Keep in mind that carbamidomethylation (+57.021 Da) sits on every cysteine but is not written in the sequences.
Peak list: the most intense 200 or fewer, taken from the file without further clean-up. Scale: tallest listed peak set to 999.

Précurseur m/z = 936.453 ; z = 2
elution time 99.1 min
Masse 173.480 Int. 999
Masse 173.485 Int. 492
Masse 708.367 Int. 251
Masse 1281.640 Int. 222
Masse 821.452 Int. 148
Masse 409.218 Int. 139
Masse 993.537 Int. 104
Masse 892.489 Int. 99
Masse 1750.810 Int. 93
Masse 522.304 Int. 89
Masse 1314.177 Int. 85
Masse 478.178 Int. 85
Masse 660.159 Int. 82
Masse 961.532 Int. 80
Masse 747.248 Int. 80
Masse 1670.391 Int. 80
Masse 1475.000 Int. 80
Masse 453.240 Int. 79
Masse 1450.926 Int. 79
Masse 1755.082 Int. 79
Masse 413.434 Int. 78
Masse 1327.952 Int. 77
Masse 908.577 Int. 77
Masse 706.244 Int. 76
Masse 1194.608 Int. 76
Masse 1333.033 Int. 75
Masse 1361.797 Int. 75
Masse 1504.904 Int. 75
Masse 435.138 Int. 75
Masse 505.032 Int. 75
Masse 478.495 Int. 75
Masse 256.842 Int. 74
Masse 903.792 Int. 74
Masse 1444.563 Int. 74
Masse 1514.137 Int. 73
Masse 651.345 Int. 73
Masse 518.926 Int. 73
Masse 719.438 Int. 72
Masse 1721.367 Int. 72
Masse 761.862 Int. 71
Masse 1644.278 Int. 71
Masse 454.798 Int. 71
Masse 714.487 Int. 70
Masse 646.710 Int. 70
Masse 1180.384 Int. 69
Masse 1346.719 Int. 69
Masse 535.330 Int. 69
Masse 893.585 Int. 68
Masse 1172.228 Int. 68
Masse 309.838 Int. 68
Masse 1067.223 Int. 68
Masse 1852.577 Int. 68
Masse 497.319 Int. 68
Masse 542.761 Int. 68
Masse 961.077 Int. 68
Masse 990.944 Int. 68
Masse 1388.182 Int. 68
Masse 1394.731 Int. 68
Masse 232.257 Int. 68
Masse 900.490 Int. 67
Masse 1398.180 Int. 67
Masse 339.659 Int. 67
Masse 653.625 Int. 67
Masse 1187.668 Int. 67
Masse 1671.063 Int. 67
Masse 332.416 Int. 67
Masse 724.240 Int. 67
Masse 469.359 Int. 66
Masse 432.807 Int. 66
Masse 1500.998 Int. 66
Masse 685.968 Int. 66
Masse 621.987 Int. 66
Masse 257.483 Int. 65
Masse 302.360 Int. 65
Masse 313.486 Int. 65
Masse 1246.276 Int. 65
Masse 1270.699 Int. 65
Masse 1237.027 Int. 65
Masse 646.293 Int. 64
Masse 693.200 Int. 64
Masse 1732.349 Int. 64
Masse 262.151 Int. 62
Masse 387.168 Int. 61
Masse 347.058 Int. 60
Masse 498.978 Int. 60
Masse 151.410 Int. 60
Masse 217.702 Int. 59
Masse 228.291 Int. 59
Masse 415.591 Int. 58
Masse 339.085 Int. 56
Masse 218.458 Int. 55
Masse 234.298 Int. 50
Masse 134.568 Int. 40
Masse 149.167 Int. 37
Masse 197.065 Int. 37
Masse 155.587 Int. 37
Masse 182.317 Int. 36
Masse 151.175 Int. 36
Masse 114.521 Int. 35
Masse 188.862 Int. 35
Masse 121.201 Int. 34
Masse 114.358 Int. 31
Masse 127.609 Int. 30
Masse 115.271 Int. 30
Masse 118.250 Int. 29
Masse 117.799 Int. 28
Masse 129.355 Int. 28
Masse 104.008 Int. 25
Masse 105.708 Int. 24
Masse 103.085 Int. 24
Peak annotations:
262.15 → y2 +SR
409.22 → y3 +F
522.30 → y4 +I
651.35 → y5 +E
708.37 → y6 +G
821.45 → y7 +I
892.49 → y8 +A
993.54 → y9 +T
1194.61 → y11 +NS
1281.64 → y12 +S
1394.73 → y13 +I
478.18 → b4
What it could be:
1) AVCM[Oxidation]ISNSTAIGEIFSR	confident
Chemical formula: C78H130N22O27S2
Matched intensity: 16%
Cleavages seen: 11 of 16
Neutral mass: 1870.891 Da
Order not shown by the fragments: A1-M4, N7-S8, S16-R17

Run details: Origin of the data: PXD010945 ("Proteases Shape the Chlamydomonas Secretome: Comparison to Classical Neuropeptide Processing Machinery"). Organism(s): Chlamydomonas reinhardtii. The sample: material: soluble secretome of mating gametes; extract: SDS-PAGE gel slice, tryptic digest. Proteins were digested with trypsin. Acquired on Orbitrap Fusion with HCD.